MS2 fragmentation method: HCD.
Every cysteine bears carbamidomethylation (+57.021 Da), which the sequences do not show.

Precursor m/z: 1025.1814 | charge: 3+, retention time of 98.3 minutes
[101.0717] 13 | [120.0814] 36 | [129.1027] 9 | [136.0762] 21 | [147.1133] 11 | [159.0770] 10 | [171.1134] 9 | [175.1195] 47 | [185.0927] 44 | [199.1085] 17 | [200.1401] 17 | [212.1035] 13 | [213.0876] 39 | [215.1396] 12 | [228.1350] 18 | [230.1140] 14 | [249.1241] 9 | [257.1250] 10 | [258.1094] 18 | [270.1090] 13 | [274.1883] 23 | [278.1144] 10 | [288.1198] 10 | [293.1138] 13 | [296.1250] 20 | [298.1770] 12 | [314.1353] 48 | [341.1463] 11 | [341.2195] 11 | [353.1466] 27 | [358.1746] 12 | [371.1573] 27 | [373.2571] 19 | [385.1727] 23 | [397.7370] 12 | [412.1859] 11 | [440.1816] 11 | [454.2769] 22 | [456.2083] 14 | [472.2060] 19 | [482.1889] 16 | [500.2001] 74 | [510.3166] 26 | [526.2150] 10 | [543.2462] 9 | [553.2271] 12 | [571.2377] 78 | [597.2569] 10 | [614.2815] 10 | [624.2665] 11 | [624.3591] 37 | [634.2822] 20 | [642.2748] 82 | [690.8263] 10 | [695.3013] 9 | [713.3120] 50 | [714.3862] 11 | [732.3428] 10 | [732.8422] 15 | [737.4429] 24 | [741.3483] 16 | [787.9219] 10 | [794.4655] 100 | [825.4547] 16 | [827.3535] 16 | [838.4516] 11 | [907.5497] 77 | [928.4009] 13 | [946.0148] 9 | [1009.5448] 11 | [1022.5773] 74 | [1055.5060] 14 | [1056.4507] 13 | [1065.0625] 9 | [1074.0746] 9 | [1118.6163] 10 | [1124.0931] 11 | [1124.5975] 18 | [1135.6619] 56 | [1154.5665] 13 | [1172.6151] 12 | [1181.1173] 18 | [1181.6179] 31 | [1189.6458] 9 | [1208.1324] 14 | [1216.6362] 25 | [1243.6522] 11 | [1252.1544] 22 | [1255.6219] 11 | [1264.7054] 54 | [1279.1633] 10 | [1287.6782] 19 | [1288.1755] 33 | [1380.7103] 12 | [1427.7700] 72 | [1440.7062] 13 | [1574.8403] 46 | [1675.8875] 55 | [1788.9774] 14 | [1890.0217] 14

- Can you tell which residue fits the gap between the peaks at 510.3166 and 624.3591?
  The two peaks differ by 114.0425; this matches asparagine (N), residue mass 114.0429.

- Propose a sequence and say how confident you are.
  DPTGEAAANTQQTLTFYELDLGLNHVVR [confident, 99%]

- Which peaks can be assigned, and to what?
  175.1195 = y(1), 274.1883 = y(2), 373.2571 = y(3), 510.3166 = y(4), 624.3591 = y(5), 737.4429 = y(6), 794.4655 = y(7), 397.7370 = y(7)^2, 907.5497 = y(8), 454.2769 = y(8)^2, 1022.5773 = y(9), 1135.6619 = y(10), 1264.7054 = y(11), 1427.7700 = y(12), 714.3862 = y(12)^2, 1574.8403 = y(13), 787.9219 = y(13)^2, 1675.8875 = y(14), 838.4516 = y(14)^2, 1788.9774 = y(15), 1890.0217 = y(16), 1009.5448 = y(17)^2, 1124.0931 = y(19)^2, 1181.1173 = y(20)^2, 1216.6362 = y(21)^2, 1252.1544 = y(22)^2, 1287.6782 = y(23)^2, 1380.7103 = y(25)^2, 213.0876 = b(2), 314.1353 = b(3), 371.1573 = b(4), 500.2001 = b(5), 571.2377 = b(6), 642.2748 = b(7), 713.3120 = b(8), 827.3535 = b(9), 928.4009 = b(10), 1065.0625 = y(18)-NH3^2, 1208.1324 = y(21)-NH3^2, 1243.6522 = y(22)-NH3^2, 1279.1633 = y(23)-NH3^2, 296.1250 = b(3)-H2O, 353.1466 = b(4)-H2O, 482.1889 = b(5)-H2O, 553.2271 = b(6)-H2O, 624.2665 = b(7)-H2O, 695.3013 = b(8)-H2O, 185.0927 = a(2), 472.2060 = a(5), 543.2462 = a(6), 614.2815 = a(7), 159.0770 = int TG, 171.1134 = int LG, 199.1085 = int PT, 200.1401 = int LN-CO, 212.1035 = int TQ-H2O, 215.1396 = int TL, 228.1350 = int LN, 230.1140 = int TQ, 249.1241 = int TF, 257.1250 = int QQ, 258.1094 = int GEA, 270.1090 = int TGE-H2O, 288.1198 = int TGE, 293.1138 = int YE, 358.1746 = int TQQ, 385.1727 = int PTGE, 412.1859 = int TFY, 440.1816 = int FYE, 456.2083 = int PTGEA, 101.0717 = imm Q, 120.0814 = imm F, 136.0762 = imm Y, 1124.5975 = y(19)^2 isotope, 1181.6179 = y(20)^2 isotope, 1288.1755 = y(23)^2 isotope

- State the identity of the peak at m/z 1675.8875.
  That peak, m/z 1675.8875, is y(14): the last 14 residues (TFYELDLGLNHVVR), charge 1+.

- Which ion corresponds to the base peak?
  m/z 794.4655 is assigned as y(7), that is, the last 7 residues (GLNHVVR), charge 1+.

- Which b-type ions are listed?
  b2, b3, b4, b5, b6, b7, b8, b9 and b10.